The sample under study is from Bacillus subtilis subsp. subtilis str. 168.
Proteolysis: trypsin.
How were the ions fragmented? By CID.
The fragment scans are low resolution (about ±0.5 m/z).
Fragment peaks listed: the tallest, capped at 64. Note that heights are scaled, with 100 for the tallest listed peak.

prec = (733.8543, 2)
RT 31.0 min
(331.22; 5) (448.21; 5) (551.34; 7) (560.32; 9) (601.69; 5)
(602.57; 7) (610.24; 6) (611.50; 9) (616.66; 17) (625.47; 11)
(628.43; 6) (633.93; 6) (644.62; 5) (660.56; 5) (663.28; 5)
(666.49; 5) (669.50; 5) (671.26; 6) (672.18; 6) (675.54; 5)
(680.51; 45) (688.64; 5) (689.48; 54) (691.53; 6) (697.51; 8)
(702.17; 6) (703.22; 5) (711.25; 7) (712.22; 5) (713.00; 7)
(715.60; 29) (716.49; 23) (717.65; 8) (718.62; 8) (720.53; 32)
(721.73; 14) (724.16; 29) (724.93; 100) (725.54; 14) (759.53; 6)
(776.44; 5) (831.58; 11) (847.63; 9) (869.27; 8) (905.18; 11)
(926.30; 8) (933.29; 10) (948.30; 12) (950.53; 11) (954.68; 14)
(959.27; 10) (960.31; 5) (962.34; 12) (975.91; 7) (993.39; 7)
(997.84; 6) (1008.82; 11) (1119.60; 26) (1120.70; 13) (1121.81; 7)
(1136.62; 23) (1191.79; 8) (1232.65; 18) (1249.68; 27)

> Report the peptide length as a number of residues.
A total of 12 residues.

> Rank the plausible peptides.
* QFESQRSSWLQA 99%

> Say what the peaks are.
y3 331.22; b10++ 625.47; b11-H2O++ 680.51; b11++ 689.48; y6 691.53; parent-H2O++ 724.93; b6-NH3 759.53; b6 776.44; y7 847.63; b8 950.53; b9-NH3 1119.60; b9-NH3 isotope 1120.70; b9 1136.62; y10 1191.79; b10-NH3 1232.65; b10 1249.68